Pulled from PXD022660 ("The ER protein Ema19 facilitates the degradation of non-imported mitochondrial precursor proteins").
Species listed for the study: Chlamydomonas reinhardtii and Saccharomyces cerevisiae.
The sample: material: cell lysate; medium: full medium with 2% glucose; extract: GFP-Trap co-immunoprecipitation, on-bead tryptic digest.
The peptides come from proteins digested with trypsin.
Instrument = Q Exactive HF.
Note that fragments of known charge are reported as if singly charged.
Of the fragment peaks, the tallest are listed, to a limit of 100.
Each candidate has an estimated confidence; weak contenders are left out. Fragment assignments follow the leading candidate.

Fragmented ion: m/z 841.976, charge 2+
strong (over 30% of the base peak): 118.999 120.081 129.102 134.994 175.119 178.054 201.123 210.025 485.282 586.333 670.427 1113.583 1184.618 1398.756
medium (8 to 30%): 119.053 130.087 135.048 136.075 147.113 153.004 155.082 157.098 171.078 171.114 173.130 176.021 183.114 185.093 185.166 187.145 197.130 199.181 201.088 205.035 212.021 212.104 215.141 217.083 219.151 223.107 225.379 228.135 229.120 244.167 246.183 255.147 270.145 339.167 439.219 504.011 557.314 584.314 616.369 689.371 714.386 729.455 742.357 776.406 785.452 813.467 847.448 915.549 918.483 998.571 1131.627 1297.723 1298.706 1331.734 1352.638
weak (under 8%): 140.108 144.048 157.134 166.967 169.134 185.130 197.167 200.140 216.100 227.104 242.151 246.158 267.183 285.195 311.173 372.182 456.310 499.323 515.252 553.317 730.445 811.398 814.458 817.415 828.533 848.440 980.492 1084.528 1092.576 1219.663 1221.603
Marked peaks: -
Matches: no reliable match
Observed mass: 1681.937 Da